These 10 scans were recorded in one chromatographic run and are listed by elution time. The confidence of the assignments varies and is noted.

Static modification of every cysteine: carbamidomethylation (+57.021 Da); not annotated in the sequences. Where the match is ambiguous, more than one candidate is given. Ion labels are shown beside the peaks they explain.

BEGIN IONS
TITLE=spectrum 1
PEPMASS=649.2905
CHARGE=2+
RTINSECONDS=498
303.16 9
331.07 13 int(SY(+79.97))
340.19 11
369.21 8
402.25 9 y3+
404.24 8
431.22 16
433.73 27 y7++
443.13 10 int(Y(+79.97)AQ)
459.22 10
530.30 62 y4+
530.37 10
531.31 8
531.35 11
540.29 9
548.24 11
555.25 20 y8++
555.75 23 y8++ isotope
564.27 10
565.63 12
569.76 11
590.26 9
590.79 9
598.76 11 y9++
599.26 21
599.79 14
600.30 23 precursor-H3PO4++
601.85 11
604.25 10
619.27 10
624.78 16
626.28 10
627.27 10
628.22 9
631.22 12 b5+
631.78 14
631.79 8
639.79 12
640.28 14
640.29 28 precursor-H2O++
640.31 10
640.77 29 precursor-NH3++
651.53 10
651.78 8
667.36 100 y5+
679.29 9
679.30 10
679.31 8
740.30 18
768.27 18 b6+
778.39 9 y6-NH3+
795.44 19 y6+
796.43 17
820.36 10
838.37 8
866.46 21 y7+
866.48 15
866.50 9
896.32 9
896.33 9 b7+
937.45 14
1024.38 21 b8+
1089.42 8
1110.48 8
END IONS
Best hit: TSY(+79.97)AQHQQVR
How sure: fairly confident
Other possibilities: nothing close
PTMs: phosphorylation on Y3

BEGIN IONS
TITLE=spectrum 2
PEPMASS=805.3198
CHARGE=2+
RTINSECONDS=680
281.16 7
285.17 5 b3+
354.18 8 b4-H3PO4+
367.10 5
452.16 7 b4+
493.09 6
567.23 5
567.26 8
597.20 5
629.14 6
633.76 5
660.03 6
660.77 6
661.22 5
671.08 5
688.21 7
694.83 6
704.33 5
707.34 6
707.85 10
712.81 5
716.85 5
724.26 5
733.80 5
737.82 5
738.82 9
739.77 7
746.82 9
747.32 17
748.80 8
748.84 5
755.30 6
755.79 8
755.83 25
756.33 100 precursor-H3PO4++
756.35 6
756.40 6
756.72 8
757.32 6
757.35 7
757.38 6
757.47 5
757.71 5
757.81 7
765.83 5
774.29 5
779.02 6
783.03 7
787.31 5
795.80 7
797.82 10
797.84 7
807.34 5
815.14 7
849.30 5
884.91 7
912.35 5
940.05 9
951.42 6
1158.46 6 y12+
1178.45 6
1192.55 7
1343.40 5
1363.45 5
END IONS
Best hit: GRAS(+79.97)PGGVS(+79.97)TSSSDGK
How sure: doubtful
Other possibilities: GRAS(+79.97)PGGVSTSSS(+79.97)DGK (doubtful); GRAS(+79.97)PGGVSTS(+79.97)SSDGK (doubtful); GRAS(+79.97)PGGVSTSS(+79.97)SDGK (doubtful)

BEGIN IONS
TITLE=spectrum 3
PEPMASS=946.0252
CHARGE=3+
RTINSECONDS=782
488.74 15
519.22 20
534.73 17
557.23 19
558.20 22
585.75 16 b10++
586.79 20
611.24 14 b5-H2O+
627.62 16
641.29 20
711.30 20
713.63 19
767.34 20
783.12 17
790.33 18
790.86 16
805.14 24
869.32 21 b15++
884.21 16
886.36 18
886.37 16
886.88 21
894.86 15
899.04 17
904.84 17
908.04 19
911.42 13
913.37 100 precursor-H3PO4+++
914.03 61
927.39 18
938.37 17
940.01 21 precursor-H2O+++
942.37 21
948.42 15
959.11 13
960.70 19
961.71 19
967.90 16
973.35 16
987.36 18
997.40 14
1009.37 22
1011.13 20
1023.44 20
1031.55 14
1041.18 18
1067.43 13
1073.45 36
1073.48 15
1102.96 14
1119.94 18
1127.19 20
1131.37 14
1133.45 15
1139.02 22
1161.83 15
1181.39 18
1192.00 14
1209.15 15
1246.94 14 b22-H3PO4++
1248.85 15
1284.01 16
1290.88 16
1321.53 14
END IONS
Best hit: NDRDQHTDSTQSANS(+79.97)S(+79.97)PDEDTEVK
How sure: doubtful
Other possibilities: NDRDQHTDSTQS(+79.97)ANSS(+79.97)PDEDTEVK (doubtful)

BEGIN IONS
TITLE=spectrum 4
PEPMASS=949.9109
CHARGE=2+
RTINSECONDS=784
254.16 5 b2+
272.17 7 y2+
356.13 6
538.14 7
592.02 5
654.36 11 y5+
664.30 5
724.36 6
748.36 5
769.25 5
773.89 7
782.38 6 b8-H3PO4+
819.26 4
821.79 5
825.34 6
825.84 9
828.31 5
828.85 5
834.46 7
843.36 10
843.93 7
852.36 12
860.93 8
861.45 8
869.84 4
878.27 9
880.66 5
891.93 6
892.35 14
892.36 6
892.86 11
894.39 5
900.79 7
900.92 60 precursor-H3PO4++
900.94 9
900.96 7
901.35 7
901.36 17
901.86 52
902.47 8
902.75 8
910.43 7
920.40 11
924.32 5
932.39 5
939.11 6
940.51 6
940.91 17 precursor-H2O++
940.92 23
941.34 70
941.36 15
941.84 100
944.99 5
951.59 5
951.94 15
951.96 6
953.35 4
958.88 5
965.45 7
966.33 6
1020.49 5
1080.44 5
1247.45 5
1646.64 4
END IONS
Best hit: RPAEATSS(+79.97)PTS(+79.97)PERPR
How sure: doubtful
Other possibilities: RPAEATSSPT(+79.97)S(+79.97)PERPR (doubtful); RPAEATS(+79.97)SPTS(+79.97)PERPR (doubtful); RPAEATSS(+79.97)PT(+79.97)SPERPR (doubtful)

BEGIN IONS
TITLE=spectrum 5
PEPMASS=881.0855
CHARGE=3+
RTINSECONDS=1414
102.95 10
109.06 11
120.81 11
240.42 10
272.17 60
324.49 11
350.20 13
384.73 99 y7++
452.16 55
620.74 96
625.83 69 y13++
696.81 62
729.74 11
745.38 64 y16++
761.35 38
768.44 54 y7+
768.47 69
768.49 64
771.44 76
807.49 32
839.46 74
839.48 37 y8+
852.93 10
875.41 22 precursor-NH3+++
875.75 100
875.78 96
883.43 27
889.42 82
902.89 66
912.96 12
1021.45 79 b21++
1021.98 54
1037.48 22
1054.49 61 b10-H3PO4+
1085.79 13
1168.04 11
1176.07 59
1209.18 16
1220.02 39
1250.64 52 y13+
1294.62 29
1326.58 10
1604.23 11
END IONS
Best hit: TEQEAAQRAS(+79.97)PAAPADGAAPAQPSIR
How sure: doubtful
Other possibilities: T(+79.97)EQEAAQRASPAAPADGAAPAQPSIR (doubtful)

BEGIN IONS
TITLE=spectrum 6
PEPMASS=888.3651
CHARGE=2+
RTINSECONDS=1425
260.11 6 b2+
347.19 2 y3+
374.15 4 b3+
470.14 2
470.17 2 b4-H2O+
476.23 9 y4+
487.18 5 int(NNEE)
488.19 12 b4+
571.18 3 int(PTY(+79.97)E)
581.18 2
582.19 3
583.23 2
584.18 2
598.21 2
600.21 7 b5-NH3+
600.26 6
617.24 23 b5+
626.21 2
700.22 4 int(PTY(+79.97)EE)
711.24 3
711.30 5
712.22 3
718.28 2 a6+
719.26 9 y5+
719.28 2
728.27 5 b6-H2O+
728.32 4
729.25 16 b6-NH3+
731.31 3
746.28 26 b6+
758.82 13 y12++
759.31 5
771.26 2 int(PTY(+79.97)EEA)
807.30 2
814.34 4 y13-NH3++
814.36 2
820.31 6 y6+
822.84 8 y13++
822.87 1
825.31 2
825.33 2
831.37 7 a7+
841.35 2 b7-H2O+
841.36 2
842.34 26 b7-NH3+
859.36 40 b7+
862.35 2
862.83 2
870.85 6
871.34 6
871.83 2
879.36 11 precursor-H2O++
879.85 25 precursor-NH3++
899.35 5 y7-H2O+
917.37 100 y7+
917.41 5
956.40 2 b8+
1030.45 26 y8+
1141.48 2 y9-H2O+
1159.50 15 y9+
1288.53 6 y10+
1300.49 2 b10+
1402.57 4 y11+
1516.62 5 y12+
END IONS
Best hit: MQNNEELPTY(+79.97)EEAK
How sure: confident
Other possibilities: nothing close
PTMs: phosphorylation on Y10

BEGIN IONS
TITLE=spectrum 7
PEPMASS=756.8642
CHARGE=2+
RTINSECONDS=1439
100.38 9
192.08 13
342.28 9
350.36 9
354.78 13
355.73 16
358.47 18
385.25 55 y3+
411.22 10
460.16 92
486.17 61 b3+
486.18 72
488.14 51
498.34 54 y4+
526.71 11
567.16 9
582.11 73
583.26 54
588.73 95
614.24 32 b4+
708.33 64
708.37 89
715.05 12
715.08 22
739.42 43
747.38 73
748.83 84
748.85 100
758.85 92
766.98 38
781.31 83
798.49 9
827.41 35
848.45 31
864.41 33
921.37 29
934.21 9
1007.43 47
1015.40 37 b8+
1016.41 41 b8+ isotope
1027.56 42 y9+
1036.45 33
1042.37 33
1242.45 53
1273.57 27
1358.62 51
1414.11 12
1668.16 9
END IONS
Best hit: KNY(+79.97)QSQADIPIR
How sure: fairly confident
Other possibilities: nothing close
PTMs: phosphorylation on Y3

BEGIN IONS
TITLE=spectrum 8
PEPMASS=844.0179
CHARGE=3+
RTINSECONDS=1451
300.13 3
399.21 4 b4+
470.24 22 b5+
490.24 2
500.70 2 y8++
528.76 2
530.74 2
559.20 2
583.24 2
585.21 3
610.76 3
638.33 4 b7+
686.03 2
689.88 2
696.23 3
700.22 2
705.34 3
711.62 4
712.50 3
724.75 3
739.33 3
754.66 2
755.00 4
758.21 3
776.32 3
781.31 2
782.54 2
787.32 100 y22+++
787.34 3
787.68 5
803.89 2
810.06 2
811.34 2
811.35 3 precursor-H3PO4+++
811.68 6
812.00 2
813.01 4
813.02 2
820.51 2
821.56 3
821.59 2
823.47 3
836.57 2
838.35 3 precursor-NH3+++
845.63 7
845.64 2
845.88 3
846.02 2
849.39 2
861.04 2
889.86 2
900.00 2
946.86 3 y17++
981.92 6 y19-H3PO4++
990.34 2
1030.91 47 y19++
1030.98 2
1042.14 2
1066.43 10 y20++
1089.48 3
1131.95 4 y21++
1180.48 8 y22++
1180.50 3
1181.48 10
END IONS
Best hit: AVPMAPAPAS(+79.97)PGSSNDSSARS(+79.97)QER
How sure: doubtful
Other possibilities: AVPMAPAPAS(+79.97)PGSSNDS(+79.97)SARSQER (doubtful); AVPMAPAPAS(+79.97)PGSSNDSS(+79.97)ARSQER (doubtful); AVPMAPAPAS(+79.97)PGSS(+79.97)NDSSARSQER (doubtful)

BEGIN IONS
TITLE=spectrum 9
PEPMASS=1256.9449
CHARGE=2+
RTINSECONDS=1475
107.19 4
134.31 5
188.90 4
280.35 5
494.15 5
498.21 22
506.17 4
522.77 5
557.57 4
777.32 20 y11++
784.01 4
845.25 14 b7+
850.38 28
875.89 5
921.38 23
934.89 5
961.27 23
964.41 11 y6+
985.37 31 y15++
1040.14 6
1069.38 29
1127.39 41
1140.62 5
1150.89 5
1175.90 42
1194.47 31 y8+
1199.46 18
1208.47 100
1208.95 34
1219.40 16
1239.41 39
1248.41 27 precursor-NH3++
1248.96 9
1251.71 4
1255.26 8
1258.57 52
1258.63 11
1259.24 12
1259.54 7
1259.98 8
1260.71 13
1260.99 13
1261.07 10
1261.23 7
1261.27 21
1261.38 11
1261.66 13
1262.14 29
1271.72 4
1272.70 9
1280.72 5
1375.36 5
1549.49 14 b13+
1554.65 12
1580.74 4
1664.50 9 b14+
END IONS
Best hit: FNDS(+79.97)EGDDTEETEDY(+79.97)RQFR
How sure: fairly confident
Other possibilities: nothing close
PTMs: phosphorylation on S4 and phosphorylation on Y15

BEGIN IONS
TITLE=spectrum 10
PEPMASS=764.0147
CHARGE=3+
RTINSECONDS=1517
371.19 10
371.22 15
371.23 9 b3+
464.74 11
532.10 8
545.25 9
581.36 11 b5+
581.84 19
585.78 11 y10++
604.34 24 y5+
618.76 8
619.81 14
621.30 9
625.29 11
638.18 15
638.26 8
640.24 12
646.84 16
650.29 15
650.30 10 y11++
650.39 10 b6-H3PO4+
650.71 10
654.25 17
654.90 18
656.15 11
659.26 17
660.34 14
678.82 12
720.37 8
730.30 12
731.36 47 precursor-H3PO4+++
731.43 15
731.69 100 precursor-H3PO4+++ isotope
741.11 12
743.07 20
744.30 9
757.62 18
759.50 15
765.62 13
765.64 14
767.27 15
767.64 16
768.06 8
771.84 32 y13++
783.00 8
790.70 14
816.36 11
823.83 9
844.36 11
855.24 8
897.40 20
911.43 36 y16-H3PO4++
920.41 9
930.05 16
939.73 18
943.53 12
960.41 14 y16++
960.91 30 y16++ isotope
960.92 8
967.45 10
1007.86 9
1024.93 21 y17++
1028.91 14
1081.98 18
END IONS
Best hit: KLEPLS(+79.97)QDEDQHADLTQSR
How sure: fairly confident
Other possibilities: nothing close
PTMs: phosphorylation on S6

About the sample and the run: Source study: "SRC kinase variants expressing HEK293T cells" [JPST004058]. The sample originates from Homo sapiens. Experimental condition: strain: HEK293T; material: cell lysate; extract: TiO2 phosphopeptide enrichment. The proteins were cleaved with trypsin.